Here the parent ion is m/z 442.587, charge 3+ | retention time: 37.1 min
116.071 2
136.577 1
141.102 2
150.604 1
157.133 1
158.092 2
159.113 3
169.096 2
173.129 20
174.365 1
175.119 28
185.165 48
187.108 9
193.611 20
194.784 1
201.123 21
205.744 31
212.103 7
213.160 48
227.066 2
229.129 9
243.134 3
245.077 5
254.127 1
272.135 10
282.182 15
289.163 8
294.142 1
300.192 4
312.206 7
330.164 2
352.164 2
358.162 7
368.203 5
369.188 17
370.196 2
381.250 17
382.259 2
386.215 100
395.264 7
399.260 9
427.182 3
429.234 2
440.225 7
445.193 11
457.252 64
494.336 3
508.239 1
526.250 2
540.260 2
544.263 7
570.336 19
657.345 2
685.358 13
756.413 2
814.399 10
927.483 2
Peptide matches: {"VIVSIEDIAPNR": "confident"}
PTMs: none
Molecular formula: C58H100N16O19
Calculated monoisotopic mass: 1324.7351 Da
Share of listed intensity explained: 87%
Backbone bonds with an ion: 9 of 11
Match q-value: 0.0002
Source protein: DNA-directed RNA polymerase subunit beta (PF1564, Q8U0M3)
Species: Pyrococcus furiosus
Observed mass: 1324.739 Da
Order taken from the database: V1-I2, V3-S4
Annotated peaks: 386.22 = y3 | 457.25 = y4 | 213.16 = b2 | 185.17 = a2 | 175.12 = y1 | 201.12 = SI internal | 173.13 = SI-CO internal | 193.61 = y3(2+) | 570.34 = y5 | 381.25 = b4-H2O | 369.19 = y3-NH3 | 282.18 = IAP internal | 685.36 = y6 | 445.19 = SIED internal | 272.14 = y2-NH3 | 814.40 = y7 | 399.26 = b4 | 229.13 = y4(2+) | 187.11 = VS internal | 289.16 = y2 | 212.10 = PN internal | 440.23 = y4-NH3 | 358.16 = IED internal | 368.20 = y3-H2O | 245.08 = ED internal | 300.19 = IVS internal | 494.34 = b5-H2O | 159.11 = VS-CO internal | 243.13 = IE internal | 756.41 = b7 | 227.07 = ED-H2O internal | 141.10 = AP-CO internal | 429.23 = VSIE internal | 169.10 = AP internal | 158.09 = y1-NH3 | 927.48 = y8 | 330.16 = SIE internal

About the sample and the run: Sample from Pyrococcus furiosus. His-tag pulldown on MagneHis beads from lysed cells, acetone precipitation, SDS-PAGE with 23 gel slices, in-gel trypsin digestion, C18 nanoLC, Q Exactive HF DDA Top30; Mascot-merged results per lane. Recorded for this sample: material: His-tag affinity eluate from cell lysate; genotype: His-tagged rpoD (RNA polymerase subunit D); treatment: pulldown bait: His-tagged RNA polymerase; time: 12 hours growth; medium: half-strength SME with yeast extract, peptone, pyruvate; setting: 95 °C, anaerobic. The proteins were cleaved with trypsin. The data come from Q Exactive HF.